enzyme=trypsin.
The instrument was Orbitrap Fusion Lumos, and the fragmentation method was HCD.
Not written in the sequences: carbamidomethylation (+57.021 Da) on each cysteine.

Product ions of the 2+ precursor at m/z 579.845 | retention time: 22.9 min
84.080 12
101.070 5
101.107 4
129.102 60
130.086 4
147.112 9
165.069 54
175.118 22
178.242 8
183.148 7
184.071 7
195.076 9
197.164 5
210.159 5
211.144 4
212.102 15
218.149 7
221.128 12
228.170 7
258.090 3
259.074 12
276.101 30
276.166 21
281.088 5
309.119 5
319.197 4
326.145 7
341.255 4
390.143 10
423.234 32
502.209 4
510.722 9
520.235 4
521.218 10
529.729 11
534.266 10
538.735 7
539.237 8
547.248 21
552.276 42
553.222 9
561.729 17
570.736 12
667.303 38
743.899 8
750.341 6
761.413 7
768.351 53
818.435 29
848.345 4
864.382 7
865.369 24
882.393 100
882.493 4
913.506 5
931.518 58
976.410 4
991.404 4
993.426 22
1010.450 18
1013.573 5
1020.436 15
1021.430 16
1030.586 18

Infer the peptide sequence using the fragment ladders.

The neutral mass calculated from the precursor m/z 579.845 and charge 2+ is 1157.675 Da.

y-ion series, C-terminus onward, starting at 19.018 (water plus a proton):
y1 147.112: +128.094 = K
y2 218.149: +71.037 = A
y3 319.197: +101.048 = T
y 761.413: +442.216 = a stretch that the mass alone does not identify
y 818.435: +57.022 = G
y 931.518: +113.083 = L/I
y 1030.586: +99.068 = V
Remainder from the last y ion to MH+: 128.10 = K

Starting from a proton (1.007), the b series reads from the N-terminus:
b2 228.170: +227.163 = a gap, perhaps K + V
b3 341.255: +113.085 = L/I

Together the steps give KVLG<gap 442.216>TAK, with each open stretch written as its mass. Mass does not tell L from I, so L stands for either.

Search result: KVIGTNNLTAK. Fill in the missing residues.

TNNL weighs 442.218, for the gap of 442.216.
Whole peptide: calculated 1157.677 Da, measured 1157.675.

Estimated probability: 0.99
Annotated peaks: 84.080 Imm-K-NH3, 101.107 a(1), 129.102 y(1)-H2O, 130.086 y(1)-NH3, 147.112 y(1), 210.159 b(2)-H2O, 211.144 b(2)-NH3, 218.149 y(2), 228.170 b(2), 319.197 y(3), 341.255 b(3), 761.413 y(7), 818.435 y(8), 913.506 y(9)-H2O, 931.518 y(9), 1030.586 y(10)